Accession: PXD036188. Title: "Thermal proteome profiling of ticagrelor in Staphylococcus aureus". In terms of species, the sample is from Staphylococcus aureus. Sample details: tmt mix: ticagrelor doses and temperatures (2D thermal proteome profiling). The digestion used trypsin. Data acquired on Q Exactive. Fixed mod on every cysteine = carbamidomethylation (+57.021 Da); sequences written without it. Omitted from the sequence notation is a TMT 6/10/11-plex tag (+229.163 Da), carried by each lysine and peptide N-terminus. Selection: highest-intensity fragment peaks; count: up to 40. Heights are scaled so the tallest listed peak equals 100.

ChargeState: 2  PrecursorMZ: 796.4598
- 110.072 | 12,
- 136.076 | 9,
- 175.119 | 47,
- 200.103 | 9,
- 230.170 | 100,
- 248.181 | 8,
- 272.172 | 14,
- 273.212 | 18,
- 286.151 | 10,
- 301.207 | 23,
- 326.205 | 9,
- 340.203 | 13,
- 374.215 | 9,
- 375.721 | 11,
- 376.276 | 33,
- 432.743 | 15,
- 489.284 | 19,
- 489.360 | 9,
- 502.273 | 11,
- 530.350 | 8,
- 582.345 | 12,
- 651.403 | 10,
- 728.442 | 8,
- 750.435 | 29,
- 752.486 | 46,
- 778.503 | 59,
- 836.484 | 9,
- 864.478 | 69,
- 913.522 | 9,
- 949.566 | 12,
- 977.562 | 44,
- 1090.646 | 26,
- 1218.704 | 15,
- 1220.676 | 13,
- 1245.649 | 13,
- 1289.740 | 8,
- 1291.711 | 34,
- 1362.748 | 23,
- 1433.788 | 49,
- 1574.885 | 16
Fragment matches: 175.12 (y(1)), 200.10 (int QA), 230.17 (tag ion), 273.21 (a(1)), 286.15 (y(2)-NH3), 301.21 (b(1)), 374.22 (y(3)), 502.27 (y(4)), 582.35 (b(4)), 728.44 (y(6)), 750.44 (b(6)), 836.48 (a(7)), 864.48 (b(7)), 913.52 (y(8)), 949.57 (a(8)), 977.56 (b(8)), 1090.65 (b(9)), 1218.70 (b(10)), 1220.68 (y(11)), 1289.74 (b(11)), 1291.71 (y(12))
Best match: AAD(-18.01)LPANLIQAQR
Assignment confidence: 90%
Explained intensity: 58%
Bonds covered: 11 of 12
Protein match: 6-phosphogluconate dehydrogenase, decarboxylating (gnd, Q931R3)
Precursor neutral mass: 1590.905 Da
Order not shown by the fragments: D3-L4